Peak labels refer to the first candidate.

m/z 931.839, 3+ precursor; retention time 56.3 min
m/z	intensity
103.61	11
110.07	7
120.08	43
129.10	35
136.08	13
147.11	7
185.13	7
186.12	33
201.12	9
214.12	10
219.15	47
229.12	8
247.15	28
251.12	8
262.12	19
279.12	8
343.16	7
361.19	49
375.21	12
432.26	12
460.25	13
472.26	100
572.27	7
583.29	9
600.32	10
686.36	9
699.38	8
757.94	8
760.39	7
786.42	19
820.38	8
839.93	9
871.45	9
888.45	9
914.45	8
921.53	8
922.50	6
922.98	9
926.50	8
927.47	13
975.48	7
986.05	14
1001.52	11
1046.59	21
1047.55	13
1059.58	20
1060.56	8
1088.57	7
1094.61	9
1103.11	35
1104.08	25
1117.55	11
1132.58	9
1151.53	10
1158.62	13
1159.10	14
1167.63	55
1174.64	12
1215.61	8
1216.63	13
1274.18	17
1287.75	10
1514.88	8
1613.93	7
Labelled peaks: {"147.11": "y1 +K", "375.21": "y3 +PM", "472.26": "y4 +P", "600.32": "y5 +Q", "699.38": "y6 +V", "786.42": "y7 +S", "1046.59": "y9 +IF", "1287.75": "y11 +LK", "1514.88": "y13 +NL", "757.94": "y13 2+", "1613.93": "y14 +V", "921.53": "y16 2+ +DL", "986.05": "y17 2+ +E", "1059.58": "y18 2+ +F", "1103.11": "y19 2+ +S", "1167.63": "y20 2+ +E", "1274.18": "y22 2+ +NV", "247.15": "b2 +VF", "361.19": "b3 +N", "460.25": "b4 +V", "129.10": "y1-H2O", "583.29": "y5-NH3", "1094.61": "y19-NH3 2+", "1158.62": "y20-H2O 2+", "1159.10": "y20-NH3 2+", "572.27": "b5-NH3", "922.50": "b16-NH3 2+", "219.15": "a2", "432.26": "a4", "186.12": "internal-NV-CO", "201.12": "internal-VE-CO", "214.12": "internal-NV", "229.12": "internal-VE", "262.12": "internal-FN", "343.16": "internal-NVE", "120.08": "imm(F)"}
Candidate: VFNVESFEDLVNLLKIFSVQPPMK
Confidence: confident
Calculated monoisotopic mass: 2792.4823 Da
Backbone bonds with an ion: 17 of 23
From protein: acetate--CoA ligase (ADP-forming) (acd, Q6M0L7)
Protein positions: 272-295
Protein's organism: Methanococcus maripaludis
Order not shown by the fragments: V1-F2, D9-L10, N12-L13, L14-K15, I16-F17, P22-M23

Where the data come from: Species in the dataset: Nitratidesulfovibrio vulgaris str. Hildenborough and Methanococcus maripaludis S2. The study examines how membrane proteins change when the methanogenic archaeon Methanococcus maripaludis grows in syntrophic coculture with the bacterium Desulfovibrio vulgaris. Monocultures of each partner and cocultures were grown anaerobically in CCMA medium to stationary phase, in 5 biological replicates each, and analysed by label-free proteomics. Sample conditions: treatment: monoculture; material: whole cells; medium: CCMA medium, anaerobic, 37 °C; time: stationary phase. The digestion used trypsin. Instrument: Orbitrap Exploris 480; fragmentation: HCD.